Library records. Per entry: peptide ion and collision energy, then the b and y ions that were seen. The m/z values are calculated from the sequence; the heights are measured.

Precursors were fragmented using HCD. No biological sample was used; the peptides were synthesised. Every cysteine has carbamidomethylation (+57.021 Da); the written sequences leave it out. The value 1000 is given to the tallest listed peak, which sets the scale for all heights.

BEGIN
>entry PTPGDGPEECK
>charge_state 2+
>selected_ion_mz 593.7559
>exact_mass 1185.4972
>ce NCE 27
m/z (Th) | abundance | label
1089.452 | 20 | y10
988.404 | 501 | y9
891.351 | 38 | y8
834.330 | 23 | y7
751.326 | 16 | b8
719.303 | 71 | y6
545.229 | 102 | y10(2+)
494.706 | 1000 | y9(2+)
468.209 | 15 | b5
436.186 | 15 | y3
307.143 | 33 | y2
199.108 | 261 | b2
END

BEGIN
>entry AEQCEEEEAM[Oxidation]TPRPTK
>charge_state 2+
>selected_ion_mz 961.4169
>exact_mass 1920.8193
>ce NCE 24
m/z (Th) | abundance | label
1433.658 | 221 | y12
1304.615 | 545 | y11
1223.419 | 320 | b10
1175.573 | 360 | y10
1076.384 | 410 | b9
1046.530 | 418 | y9
1005.347 | 334 | b8
917.487 | 662 | y8
876.304 | 303 | b7
861.377 | 1000 | y14(2+)
846.450 | 404 | y7
797.348 | 378 | y13(2+)
747.261 | 256 | b6
699.415 | 991 | y6
618.219 | 217 | b5
598.367 | 886 | y5
489.176 | 160 | b4
345.213 | 395 | y3
329.146 | 205 | b3
END

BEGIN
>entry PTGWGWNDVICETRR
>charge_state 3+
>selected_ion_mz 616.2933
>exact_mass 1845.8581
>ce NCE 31
m/z (Th) | abundance | label
1405.664 | 8 | y11
933.493 | 40 | y7
914.379 | 13 | b8
875.410 | 780 | y14(2+)
824.886 | 1000 | y13(2+)
796.375 | 192 | y12(2+)
721.341 | 12 | y5
703.336 | 550 | y11(2+)
685.309 | 15 | b6
674.825 | 118 | y10(2+)
581.785 | 67 | y9(2+)
524.764 | 22 | y8(2+)
499.230 | 10 | b5
467.250 | 148 | y7(2+)
442.208 | 27 | b4
432.268 | 14 | y3
417.716 | 12 | y6(2+)
256.129 | 56 | b3
216.638 | 15 | y3(2+)
199.108 | 160 | b2
175.119 | 69 | y1
END

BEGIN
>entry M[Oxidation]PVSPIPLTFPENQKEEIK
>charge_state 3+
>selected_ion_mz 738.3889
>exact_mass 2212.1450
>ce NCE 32
m/z (Th) | abundance | label
1572.827 | 86 | y13
1362.690 | 102 | y11
1261.642 | 146 | y10
1114.574 | 694 | y9
1099.586 | 52 | b10
1017.521 | 66 | y8
977.485 | 42 | b17(2+)
952.517 | 135 | b9
935.501 | 239 | y16(2+)
891.985 | 132 | y15(2+)
888.479 | 139 | y7
851.470 | 100 | b8
843.459 | 79 | y14(2+)
786.917 | 567 | y13(2+)
774.436 | 51 | y6
738.391 | 1000 | y12(2+)
738.385 | 1000 | b7
681.849 | 90 | y11(2+)
646.377 | 29 | y5
641.333 | 550 | b6
631.325 | 197 | y10(2+)
557.791 | 626 | y9(2+)
528.249 | 28 | b5
518.282 | 84 | y4
431.196 | 170 | b4
389.239 | 23 | y3
344.164 | 284 | b3
260.197 | 150 | y2
245.095 | 213 | b2
147.113 | 245 | y1
END

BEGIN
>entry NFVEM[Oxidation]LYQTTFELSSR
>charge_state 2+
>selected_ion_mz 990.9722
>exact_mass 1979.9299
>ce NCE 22
m/z (Th) | abundance | label
1719.793 | 120 | b14
1632.761 | 176 | b13
1620.757 | 289 | y13
1519.677 | 165 | b12
1491.715 | 238 | y12
1390.635 | 49 | b11
1344.679 | 297 | y11
1243.566 | 36 | b10
1231.595 | 917 | y10
1142.519 | 213 | b9
1068.532 | 944 | y9
1041.471 | 314 | b8
940.473 | 866 | y8
933.951 | 122 | y15(2+)
913.412 | 512 | b7
860.417 | 448 | y14(2+)
839.426 | 501 | y7
810.882 | 256 | y13(2+)
750.349 | 614 | b6
746.361 | 43 | y12(2+)
738.378 | 358 | y6
637.265 | 274 | b5
591.310 | 509 | y5
490.230 | 277 | b4
462.267 | 523 | y4
361.187 | 632 | b3
349.183 | 1000 | y3
262.151 | 357 | y2
262.119 | 396 | b2
175.119 | 114 | y1
END

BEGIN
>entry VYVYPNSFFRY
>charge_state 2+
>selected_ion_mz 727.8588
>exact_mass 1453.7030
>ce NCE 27
m/z (Th) | abundance | label
1355.642 | 18 | y10
1192.579 | 320 | y9
1093.510 | 431 | y8
930.447 | 1000 | y7
833.394 | 36 | y6
719.351 | 32 | y5
678.325 | 20 | y10(2+)
637.322 | 5 | b10(2+)
632.319 | 16 | y4
622.324 | 7 | b5
596.793 | 12 | y9(2+)
547.259 | 172 | y8(2+)
525.271 | 54 | b4
485.251 | 16 | y3
465.727 | 178 | y7(2+)
362.207 | 432 | b3
338.182 | 15 | y2
263.139 | 592 | b2
END

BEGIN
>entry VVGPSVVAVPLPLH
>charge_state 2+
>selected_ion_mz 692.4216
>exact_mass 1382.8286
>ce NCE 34
m/z (Th) | abundance | label
1284.767 | 2 | y13
1185.699 | 57 | y12
1128.678 | 13 | y11
1031.625 | 30 | y10
1018.630 | 3 | b11
944.593 | 26 | y9
845.524 | 151 | y8
808.493 | 10 | b9
746.456 | 125 | y7
709.424 | 20 | b8
675.419 | 101 | y6
642.887 | 2 | y13(2+)
638.387 | 8 | b7
593.353 | 22 | y12(2+)
576.350 | 583 | y5
564.842 | 18 | y11(2+)
539.319 | 39 | b6
479.298 | 42 | y4
440.250 | 86 | b5
366.214 | 1000 | y3
353.218 | 5 | b4
269.161 | 47 | y2
256.166 | 65 | b3
199.144 | 119 | b2
156.077 | 405 | y1
END

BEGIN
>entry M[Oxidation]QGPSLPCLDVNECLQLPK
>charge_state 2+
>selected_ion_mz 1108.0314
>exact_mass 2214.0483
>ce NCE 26
m/z (Th) | abundance | label
1698.855 | 37 | y14
1585.771 | 1000 | y13
1328.688 | 69 | y11
1215.604 | 150 | y10
1214.554 | 38 | b11
1115.486 | 48 | b10
1100.577 | 88 | y9
1001.508 | 154 | y8
1000.459 | 69 | b9
970.484 | 414 | y17(2+)
941.974 | 187 | y16(2+)
849.931 | 18 | y14(2+)
793.389 | 159 | y13(2+)
758.423 | 74 | y6
630.292 | 694 | b6
598.392 | 16 | y5
517.208 | 71 | b5
485.308 | 56 | y4
357.250 | 102 | y3
333.123 | 128 | b3
276.101 | 152 | b2
244.166 | 336 | y2
147.113 | 8 | y1
END

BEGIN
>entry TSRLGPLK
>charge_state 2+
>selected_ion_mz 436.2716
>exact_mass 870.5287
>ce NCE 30
m/z (Th) | abundance | label
770.488 | 94 | y7
725.430 | 1000 | b7
683.456 | 45 | y6
612.346 | 102 | b6
527.355 | 48 | y5
515.294 | 586 | b5
458.272 | 47 | b4
385.748 | 69 | y7(2+)
363.219 | 17 | b7(2+)
357.250 | 75 | y3
345.188 | 105 | b3
306.677 | 374 | b6(2+)
260.197 | 73 | y2
258.150 | 39 | b5(2+)
189.087 | 29 | b2
147.113 | 996 | y1
END

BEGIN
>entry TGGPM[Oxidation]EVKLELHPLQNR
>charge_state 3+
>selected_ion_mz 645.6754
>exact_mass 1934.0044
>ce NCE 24
m/z (Th) | abundance | label
1308.662 | 22 | b12
1171.603 | 88 | b11
1058.519 | 127 | b10
888.975 | 39 | y15(2+)
880.954 | 22 | b16(2+)
860.464 | 48 | y14(2+)
823.932 | 23 | b15(2+)
811.938 | 48 | y13(2+)
764.416 | 84 | y6
738.420 | 75 | y12(2+)
703.361 | 22 | b13(2+)
688.297 | 54 | b7
673.899 | 87 | y11(2+)
654.834 | 639 | b12(2+)
627.357 | 1000 | y5
586.305 | 27 | b11(2+)
560.317 | 51 | y9(2+)
530.305 | 19 | y4
529.763 | 36 | b10(2+)
503.775 | 32 | y8(2+)
460.186 | 22 | b5
439.254 | 205 | y7(2+)
417.220 | 21 | y3
382.712 | 164 | y6(2+)
314.182 | 190 | y5(2+)
216.098 | 26 | b3
175.119 | 44 | y1
159.076 | 33 | b2
END

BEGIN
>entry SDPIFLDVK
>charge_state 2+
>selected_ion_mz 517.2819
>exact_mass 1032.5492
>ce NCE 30
m/z (Th) | abundance | label
831.497 | 515 | y7
734.445 | 259 | y6
621.361 | 710 | y5
560.271 | 5 | b5
474.292 | 86 | y4
473.766 | 19 | y8(2+)
416.252 | 1000 | y7(2+)
413.203 | 16 | b4
367.726 | 3 | y6(2+)
361.208 | 68 | y3
300.119 | 68 | b3
246.181 | 537 | y2
203.066 | 189 | b2
147.113 | 87 | y1
END

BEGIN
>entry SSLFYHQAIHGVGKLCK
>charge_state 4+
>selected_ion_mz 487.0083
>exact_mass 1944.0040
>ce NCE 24
m/z (Th) | abundance | label
898.493 | 4 | y8
829.435 | 19 | y14(2+)
761.434 | 23 | y7
755.901 | 53 | y13(2+)
704.412 | 5 | y6
674.369 | 69 | y12(2+)
619.998 | 295 | y16(3+)
605.840 | 47 | y11(2+)
605.344 | 22 | y5
590.987 | 1000 | y15(3+)
553.293 | 574 | y14(3+)
541.811 | 22 | y10(2+)
506.292 | 14 | y9(2+)
504.270 | 169 | y13(3+)
449.915 | 52 | y12(3+)
449.750 | 29 | y8(2+)
435.224 | 10 | b4
420.228 | 4 | y3
404.229 | 6 | y11(3+)
381.221 | 15 | y7(2+)
368.177 | 3 | b6(2+)
307.143 | 7 | y2
303.176 | 4 | y5(2+)
300.169 | 3 | y8(3+)
288.155 | 21 | b3
175.071 | 169 | b2
147.113 | 20 | y1
END